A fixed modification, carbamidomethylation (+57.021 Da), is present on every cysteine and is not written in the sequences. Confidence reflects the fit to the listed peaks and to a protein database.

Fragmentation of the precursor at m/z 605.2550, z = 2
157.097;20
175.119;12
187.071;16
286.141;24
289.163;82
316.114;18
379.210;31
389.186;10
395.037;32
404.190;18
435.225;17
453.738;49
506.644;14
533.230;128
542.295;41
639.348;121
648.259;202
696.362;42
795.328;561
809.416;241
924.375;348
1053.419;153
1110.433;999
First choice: VGEEFDEDNR (confidence 99%)
Modifications: none
Matched intensity: 81%
Bond coverage: 9 of 9
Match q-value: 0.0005
Protein match: Retinoid-binding protein 7 (RBP7, Q96R05)
Protein positions: 67-76
Neutral mass: 1208.495 Da
Order not fixed by the main ion series: none
Matched peaks:
1110.43: y(9)
795.33: y(6)
924.38: y(7)
648.26: y(5)
1053.42: y(8)
533.23: y(4)
289.16: y(2)
286.14: b(3)
157.10: b(2)
404.19: y(3)
316.11: internal-GEE
187.07: internal-GE
175.12: y(1)

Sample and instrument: Species: Homo sapiens. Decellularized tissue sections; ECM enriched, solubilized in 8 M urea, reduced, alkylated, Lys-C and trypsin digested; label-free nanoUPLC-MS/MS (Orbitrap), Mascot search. Recorded for this sample: clinical group: ovarian cancer metastasis; extract: ECM enrichment, urea solubilization, trypsin digest. Digestion enzyme: trypsin. The measurements were made on Q Exactive.